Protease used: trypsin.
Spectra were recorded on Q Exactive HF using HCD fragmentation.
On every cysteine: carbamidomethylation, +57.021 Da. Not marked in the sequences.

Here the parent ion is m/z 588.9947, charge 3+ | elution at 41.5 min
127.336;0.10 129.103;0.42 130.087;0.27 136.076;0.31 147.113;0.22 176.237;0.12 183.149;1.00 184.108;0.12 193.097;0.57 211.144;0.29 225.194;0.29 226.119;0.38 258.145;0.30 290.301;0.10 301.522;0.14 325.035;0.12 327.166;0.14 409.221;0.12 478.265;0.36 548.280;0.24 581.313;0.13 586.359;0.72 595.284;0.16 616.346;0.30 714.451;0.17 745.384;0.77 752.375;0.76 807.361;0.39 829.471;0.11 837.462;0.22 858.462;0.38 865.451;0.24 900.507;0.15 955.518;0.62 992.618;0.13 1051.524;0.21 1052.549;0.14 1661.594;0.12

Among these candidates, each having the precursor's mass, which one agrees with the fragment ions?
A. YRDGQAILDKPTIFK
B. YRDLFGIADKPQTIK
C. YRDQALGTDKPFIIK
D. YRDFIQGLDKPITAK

Answer: B
Match counts for b and y ions: 1 for A, 9 for B, 1 for C and 1 for D.

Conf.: 0.99
What each peak is: b6 (752.375); y5 (586.359); y1-H2O (129.103); imm. Y (136.076); y1-NH3 (130.087); b4 (548.280); b7 (865.451); a7 (837.462); y1 (147.113); b9 (1051.524); y6 (714.451); y8 (900.507); int. PQT (327.166); b10-H2O^2+ (581.313); y7 (829.471)
Probable co-eluting peptide: GYPIEQLAER (2+, m/z 588.31): y5 (616.346); y6 (745.384); y7 (858.462); y8 (955.518)